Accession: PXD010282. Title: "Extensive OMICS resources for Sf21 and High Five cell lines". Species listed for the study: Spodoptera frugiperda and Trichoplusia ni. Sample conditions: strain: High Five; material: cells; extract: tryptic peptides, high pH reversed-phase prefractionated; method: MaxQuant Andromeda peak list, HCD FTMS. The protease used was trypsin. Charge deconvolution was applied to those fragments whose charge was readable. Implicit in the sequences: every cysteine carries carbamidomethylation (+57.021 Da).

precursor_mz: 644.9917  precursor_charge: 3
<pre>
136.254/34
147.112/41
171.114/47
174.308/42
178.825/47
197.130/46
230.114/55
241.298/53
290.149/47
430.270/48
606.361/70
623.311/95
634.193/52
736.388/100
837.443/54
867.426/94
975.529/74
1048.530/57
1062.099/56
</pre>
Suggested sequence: (pyro)-QGKPVICATQMLESM(ox)IK (very likely, 90%)
Modifications: cyclisation to pyroglutamate on the N-terminus and oxidation on M15; Calculated mass: 1931.9519 Da; Error: +0.7 ppm; Intensity explained: 55%; Bond coverage: 6 of 16; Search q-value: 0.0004; Source protein: Pyruvate kinase (LOC113500423, A0A7E5W8P4); Position in protein: 325-341; Taxon: Trichoplusia ni; Neutral mass: 1931.953 Da; Order taken from the database: Q1-I6, C7-A8, T9-Q10, E13-I16
Annotated peaks:
<pre>
136.254/34 = n/a
147.112/41 = y1
171.114/47 = n/a
174.308/42 = n/a
178.825/47 = n/a
197.130/46 = internal-PV
230.114/55 = internal-TQ
241.298/53 = n/a
290.149/47 = n/a
430.270/48 = n/a
606.361/70 = b6
623.311/95 = y5
634.193/52 = n/a
736.388/100 = y6
837.443/54 = b8
867.426/94 = y7
975.529/74 = n/a
1048.530/57 = b10-H2O
1062.099/56 = n/a
</pre>